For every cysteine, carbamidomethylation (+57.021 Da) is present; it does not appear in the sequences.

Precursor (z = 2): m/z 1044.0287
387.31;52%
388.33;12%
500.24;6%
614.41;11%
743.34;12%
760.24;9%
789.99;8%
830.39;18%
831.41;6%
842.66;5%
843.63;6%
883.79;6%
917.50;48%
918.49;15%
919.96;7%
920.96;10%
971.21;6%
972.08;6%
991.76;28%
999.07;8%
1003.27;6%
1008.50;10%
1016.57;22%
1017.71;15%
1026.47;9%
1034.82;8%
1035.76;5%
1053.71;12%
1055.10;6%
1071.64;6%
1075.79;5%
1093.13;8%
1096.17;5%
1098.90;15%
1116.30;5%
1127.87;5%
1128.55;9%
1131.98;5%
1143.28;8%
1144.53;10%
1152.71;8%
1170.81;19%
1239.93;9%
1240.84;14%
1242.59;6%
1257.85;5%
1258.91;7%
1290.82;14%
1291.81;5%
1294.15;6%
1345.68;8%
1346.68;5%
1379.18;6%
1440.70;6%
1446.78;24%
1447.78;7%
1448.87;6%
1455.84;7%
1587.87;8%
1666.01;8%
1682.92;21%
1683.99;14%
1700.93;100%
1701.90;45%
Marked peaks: 387.31 y3, 388.33 y3 M+1, 614.41 y5, 743.34 y6, 830.39 y7, 831.41 y7 M+1, 917.50 y8, 918.49 y8 M+1, 1016.57 y9, 1017.71 y9 M+1, 1053.71 b10-H2O, 1071.64 b10, 1152.71 b11-H2O, 1170.81 b11, 1257.85 b12, 1345.68 y12, 1346.68 y12 M+1, 1446.78 y13, 1447.78 y13 M+1, 1455.84 b14-H2O, 1587.87 b15, 1682.92 b16-H2O, 1683.99 b16-H2O M+1, 1700.93 b16, 1701.90 b16 M+1
Sequence: VETVLVTDDVVSSENIPDR - 0.99
Share of listed intensity explained: 62%
Bonds covered: 9 of 18
Neutral mass: 2086.043 Da
Order not shown by the fragments: V1-V6, D8-V10, P17-R19

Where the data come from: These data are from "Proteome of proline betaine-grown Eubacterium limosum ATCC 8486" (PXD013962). In terms of species, the sample is from Eubacterium limosum. Recorded for this sample: strain: ATCC 8486; material: cells; medium: defined medium with 50 mM proline betaine; treatment: growth substrate proline betaine. Peptides were generated by digestion with trypsin. What were the spectra measured on? Orbitrap Fusion. Fragment m/z values are accurate only to about 0.5.